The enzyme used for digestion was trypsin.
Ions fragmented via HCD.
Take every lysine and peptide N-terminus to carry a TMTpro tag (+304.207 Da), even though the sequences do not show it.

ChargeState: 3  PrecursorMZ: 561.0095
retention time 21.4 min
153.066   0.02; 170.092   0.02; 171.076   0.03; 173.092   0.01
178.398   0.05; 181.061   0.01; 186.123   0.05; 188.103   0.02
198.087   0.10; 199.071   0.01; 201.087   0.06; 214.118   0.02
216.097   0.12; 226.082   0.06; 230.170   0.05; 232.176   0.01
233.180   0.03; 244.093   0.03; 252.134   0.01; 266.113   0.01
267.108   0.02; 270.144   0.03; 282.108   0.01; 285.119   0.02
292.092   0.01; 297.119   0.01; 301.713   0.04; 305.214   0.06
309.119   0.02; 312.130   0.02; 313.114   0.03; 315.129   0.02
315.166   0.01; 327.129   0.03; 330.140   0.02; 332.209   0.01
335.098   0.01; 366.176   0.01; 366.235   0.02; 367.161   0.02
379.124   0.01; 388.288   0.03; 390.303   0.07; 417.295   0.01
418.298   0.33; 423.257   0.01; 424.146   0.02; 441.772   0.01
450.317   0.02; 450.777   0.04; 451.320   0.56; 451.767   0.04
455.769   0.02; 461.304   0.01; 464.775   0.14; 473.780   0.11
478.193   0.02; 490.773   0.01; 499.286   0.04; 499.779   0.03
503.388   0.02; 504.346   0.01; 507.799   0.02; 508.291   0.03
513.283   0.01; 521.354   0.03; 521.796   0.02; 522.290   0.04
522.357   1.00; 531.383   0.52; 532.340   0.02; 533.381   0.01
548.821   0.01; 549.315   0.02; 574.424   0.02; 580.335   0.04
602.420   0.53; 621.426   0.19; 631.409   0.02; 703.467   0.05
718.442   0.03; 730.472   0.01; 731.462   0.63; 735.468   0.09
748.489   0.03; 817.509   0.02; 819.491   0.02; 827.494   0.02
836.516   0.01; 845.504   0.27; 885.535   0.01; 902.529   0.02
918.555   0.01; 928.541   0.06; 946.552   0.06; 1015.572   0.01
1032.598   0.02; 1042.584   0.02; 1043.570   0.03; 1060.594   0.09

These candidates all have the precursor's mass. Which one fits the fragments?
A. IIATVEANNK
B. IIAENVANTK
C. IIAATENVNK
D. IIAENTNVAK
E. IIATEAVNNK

The answer is D. The matched b and y ions number 5 for A, 7 for B, 4 for C, 12 for D and 5 for E.

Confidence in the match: very strong, 99%
Fragment matches:
- 451.320: y1
- 522.357: y2
- 621.426: y3
- 735.468: y4
- 836.516: y5
- 418.298: b1
- 531.383: b2
- 602.420: b3
- 731.462: b4
- 845.504: b5
- 946.552: b6
- 1060.594: b7
- 504.346: y2-H2O
- 718.442: y4-NH3
- 819.491: y5-NH3
- 827.494: b5-H2O
- 928.541: b6-H2O
- 1042.584: b7-H2O
- 1043.570: b7-NH3
- 390.303: a1
- 503.388: a2
- 574.424: a3
- 703.467: a4
- 817.509: a5
- 918.555: a6
- 1032.598: a7
- 173.092: int(AE-CO)
- 186.123: int(NV-CO)
- 188.103: int(NT-CO)
- 198.087: int(NT-H2O)
- 201.087: int(AE)
- 214.118: int(NV)
- 216.097: int(NT)
- 226.082: int(EN-H2O)
- 244.093: int(EN)
- 297.119: int(AEN-H2O)
- 312.130: int(NTN-H2O)
- 315.129: int(AEN)
- 315.166: int(TNV)
- 330.140: int(NTN)
- 305.214: tag ion